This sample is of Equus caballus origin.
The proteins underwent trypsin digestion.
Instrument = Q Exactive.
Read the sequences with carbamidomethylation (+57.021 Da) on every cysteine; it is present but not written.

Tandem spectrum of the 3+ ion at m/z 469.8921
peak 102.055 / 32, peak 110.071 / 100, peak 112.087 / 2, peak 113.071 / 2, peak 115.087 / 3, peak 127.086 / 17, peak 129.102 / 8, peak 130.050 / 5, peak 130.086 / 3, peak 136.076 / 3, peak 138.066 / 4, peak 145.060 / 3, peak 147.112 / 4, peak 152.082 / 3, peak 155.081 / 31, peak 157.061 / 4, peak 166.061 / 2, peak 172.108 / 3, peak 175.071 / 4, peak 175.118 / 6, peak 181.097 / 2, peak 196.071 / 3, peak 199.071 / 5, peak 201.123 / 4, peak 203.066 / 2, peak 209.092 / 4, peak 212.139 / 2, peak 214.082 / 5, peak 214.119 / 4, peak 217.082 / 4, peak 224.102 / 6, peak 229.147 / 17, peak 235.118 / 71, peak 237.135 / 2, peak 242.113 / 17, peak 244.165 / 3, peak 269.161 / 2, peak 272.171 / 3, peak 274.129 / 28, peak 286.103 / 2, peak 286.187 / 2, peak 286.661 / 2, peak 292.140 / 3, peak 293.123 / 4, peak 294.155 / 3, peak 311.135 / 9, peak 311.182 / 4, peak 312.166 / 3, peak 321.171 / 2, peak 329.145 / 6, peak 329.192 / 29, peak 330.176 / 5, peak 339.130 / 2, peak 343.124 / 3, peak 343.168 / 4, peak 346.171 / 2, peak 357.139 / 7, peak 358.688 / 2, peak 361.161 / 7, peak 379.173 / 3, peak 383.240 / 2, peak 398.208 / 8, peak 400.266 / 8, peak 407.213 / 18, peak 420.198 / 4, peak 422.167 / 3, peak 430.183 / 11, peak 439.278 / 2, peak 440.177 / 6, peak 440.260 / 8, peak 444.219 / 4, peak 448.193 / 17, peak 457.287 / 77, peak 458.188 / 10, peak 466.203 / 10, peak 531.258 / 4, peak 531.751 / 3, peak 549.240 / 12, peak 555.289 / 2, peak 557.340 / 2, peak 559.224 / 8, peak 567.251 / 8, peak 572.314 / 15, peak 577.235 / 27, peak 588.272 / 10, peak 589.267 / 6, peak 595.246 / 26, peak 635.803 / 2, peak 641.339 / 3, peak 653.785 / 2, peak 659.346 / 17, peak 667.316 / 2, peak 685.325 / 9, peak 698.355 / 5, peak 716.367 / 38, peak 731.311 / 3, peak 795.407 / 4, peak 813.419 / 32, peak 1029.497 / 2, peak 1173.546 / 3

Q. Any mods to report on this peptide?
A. No, there is none to report.

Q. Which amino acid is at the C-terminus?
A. Lysine (K).

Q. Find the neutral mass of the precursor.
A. That works out to 1406.654 Da: (m/z − 1.00728) × 3.

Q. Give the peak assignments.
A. y1 +K (147.112), y3 +PR (400.266), y4 +G (457.287), y4++ (229.147), y5 +D (572.314), y5++ (286.661), y6 +S (659.346), y6++ (330.176), y7 +G (716.367), y7++ (358.688), y8 +P (813.419), y8++ (407.213), y10 +SE (1029.497), y12 +GS (1173.546), y13++ +P (635.803), b2 +HP (235.118), b3 +G (292.140), b4 +S (379.173), b5 +S (466.203), b6 +E (595.246), y1-H2O (129.102), y1-NH3 (130.086), y2-NH3 (286.187), y3-NH3 (383.240), y4-H2O (439.278), y4-NH3 (440.260), y5-NH3 (555.289), y6-H2O (641.339), y6-H2O++ (321.171), y7-H2O (698.355), y8-H2O (795.407), y8-H2O++ (398.208), b3-H2O (274.129), b4-H2O (361.161), b5-H2O (448.193), b6-H2O (577.235), b8-H2O (731.311), a6 (567.251), internal-PG-CO (127.086), internal-GS (145.060), internal-PG (155.081), internal-SS-H2O (157.061), internal-SS (175.071), internal-SE-H2O (199.071), internal-SD (203.066), internal-SE (217.082), internal-PGS-H2O (224.102), internal-PGS (242.113), internal-GPR (311.182), internal-PGSS (329.145), internal-PGSD (357.139), internal-PGSSE (458.188), imm(E) (102.055), imm(H) (110.071), imm(R-NH3) (112.087)

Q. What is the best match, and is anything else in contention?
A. HPGSSEPGSDGPRK, very high, 99%

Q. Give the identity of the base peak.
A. The signal at m/z 110.071 corresponds to imm(H), namely the immonium ion of histidine.

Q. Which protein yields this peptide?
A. Fibrinogen A-alpha chain (O97641), residues 245 to 258 (shared; other genes: 2).